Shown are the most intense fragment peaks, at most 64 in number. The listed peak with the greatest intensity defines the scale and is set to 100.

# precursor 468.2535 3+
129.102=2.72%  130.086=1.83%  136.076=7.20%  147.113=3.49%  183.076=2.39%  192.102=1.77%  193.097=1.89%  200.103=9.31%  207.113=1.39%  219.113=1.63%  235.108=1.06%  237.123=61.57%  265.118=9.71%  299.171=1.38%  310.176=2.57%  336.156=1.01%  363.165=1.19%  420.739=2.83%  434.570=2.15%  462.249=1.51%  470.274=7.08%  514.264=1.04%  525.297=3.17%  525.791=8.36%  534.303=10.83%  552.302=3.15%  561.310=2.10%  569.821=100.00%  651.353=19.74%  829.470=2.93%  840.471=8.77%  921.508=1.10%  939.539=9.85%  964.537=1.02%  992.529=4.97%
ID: TYAQVGLRGFYK [near certain]
Error: -1.3 ppm
Intensity explained: 92%
Bond coverage: 8 of 11
Measured neutral mass: 1401.739 Da
Order not fixed by the main ion series: G6-R8, G9-F10
Labelled peaks:
y1-H2O 129.10
y1-NH3 130.09
Y immonium 136.08
y1 147.11
internal-AQ 200.10
internal-YA-CO 207.11
internal-YA 235.11
a2 237.12
b2 265.12
internal-AQV 299.17
y2 310.18
b3 336.16
internal-YAQ 363.17
y7++ 420.74
y11+++ 434.57
precursor-H2O+++ 462.25
y8++ 470.27
y4 514.26
y9-NH3++ 525.79
y9++ 534.30
y10-NH3++ 561.31
y10++ 569.82
y11++ 651.35
y7 840.47
y8 939.54

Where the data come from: Conditions of this sample: run type: standard. Fragmentation = HCD. These are synthetic peptides, not a digest.